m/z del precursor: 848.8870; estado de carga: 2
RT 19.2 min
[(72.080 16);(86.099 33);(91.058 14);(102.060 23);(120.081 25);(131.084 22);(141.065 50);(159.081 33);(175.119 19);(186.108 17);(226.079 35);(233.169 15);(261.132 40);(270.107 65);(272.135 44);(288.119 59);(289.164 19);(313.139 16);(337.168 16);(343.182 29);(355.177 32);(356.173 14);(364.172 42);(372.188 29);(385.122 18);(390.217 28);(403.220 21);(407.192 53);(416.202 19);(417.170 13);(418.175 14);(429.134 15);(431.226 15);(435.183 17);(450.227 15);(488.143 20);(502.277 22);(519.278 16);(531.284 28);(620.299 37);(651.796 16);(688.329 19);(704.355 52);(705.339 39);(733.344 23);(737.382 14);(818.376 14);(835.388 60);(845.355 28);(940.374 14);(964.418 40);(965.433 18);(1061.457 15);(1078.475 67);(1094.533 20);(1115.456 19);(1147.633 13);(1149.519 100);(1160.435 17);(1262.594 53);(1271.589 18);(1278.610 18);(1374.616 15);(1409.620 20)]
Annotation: [(1149.519, "y10"), (1078.475, "y9"), (270.107, "b3-H2O"), (835.388, "y7"), (288.119, "b3"), (407.192, "a4"), (1262.594, "y11"), (704.355, "y6"), (141.065, "b2-H2O"), (272.135, "y2-NH3"), (964.418, "y8"), (705.339, "y12(2+)"), (159.081, "b2"), (845.355, "b8-NH3"), (120.081, "immonium F"), (733.344, "b7"), (131.084, "a2"), (1409.620, "y12"), (289.164, "y2"), (416.202, "internal GQMV"), (175.119, "y1"), (965.433, "y8 M+1"), (435.183, "b4"), (519.278, "y4"), (72.080, "immonium V"), (1061.457, "y9-NH3"), (818.376, "y7-NH3"), (417.170, "b4-H2O")]
Candidates:
- ASEFLANEMGQMVNR	99%
Formula: C70H113N21O24S2
Intensity explained: 57%
Bonds covered: 11 of 14
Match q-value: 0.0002
Neutral mass: 1695.759 Da
Order not shown by the fragments: A1-S2, G10-Q11, M12-V13

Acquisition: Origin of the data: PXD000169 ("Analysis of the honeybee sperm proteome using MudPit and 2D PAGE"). This one is from Apis mellifera. Enzymatic digestion was performed using trypsin.